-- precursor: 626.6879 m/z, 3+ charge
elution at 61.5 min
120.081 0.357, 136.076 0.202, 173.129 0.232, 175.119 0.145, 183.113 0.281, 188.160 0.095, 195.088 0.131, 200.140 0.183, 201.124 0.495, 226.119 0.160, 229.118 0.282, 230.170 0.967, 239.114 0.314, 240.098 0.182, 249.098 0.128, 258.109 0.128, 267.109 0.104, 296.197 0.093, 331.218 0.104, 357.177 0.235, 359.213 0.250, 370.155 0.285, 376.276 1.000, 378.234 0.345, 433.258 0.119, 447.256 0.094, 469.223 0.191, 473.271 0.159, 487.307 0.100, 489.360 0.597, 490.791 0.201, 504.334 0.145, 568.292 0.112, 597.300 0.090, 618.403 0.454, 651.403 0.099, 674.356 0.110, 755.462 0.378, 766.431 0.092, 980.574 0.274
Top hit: VEQVLSLEPQHELK[TMT6plex] (almost certain, 99%)
Modified residues: a TMT 6/10/11-plex tag on K14
Formula: C81[13C]4H141N20[15N]O26
Bonds covered: 7 of 13
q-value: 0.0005
Source protein: Vesicle-associated membrane protein-associated protein B (Vapb, Q9QY76)
Assigned peaks:
120.081 0.357 (?), 136.076 0.202 (?), 173.129 0.232 (?), 175.119 0.145 (?), 183.113 0.281 (?), 188.160 0.095 (?), 195.088 0.131 (?), 200.140 0.183 (?), 201.124 0.495 (a(2)), 226.119 0.160 (internal PQ), 229.118 0.282 (b(2)), 230.170 0.967 (cleaved tag), 239.114 0.314 (internal HE-CO), 240.098 0.182 (internal EQ-H2O), 249.098 0.128 (internal HE-H2O), 258.109 0.128 (internal EQ), 267.109 0.104 (internal HE), 296.197 0.093 (?), 331.218 0.104 (?), 357.177 0.235 (b(3)), 359.213 0.250 (?), 370.155 0.285 (?), 376.276 1.000 (y(1)), 378.234 0.345 (y(4)++), 433.258 0.119 (y(5)-H2O++), 447.256 0.094 (?), 469.223 0.191 (?), 473.271 0.159 (?), 487.307 0.100 (?), 489.360 0.597 (y(2)), 490.791 0.201 (y(6)++), 504.334 0.145 (?), 568.292 0.112 (?), 597.300 0.090 (?), 618.403 0.454 (y(3)), 651.403 0.099 (?), 674.356 0.110 (?), 755.462 0.378 (y(4)), 766.431 0.092 (?), 980.574 0.274 (y(6))

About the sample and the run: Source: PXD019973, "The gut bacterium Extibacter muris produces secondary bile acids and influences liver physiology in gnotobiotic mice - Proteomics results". Derived from Mus musculus. Conditions of this sample: material: liver. The proteins had been digested by trypsin. The instrument used was Q Exactive HF.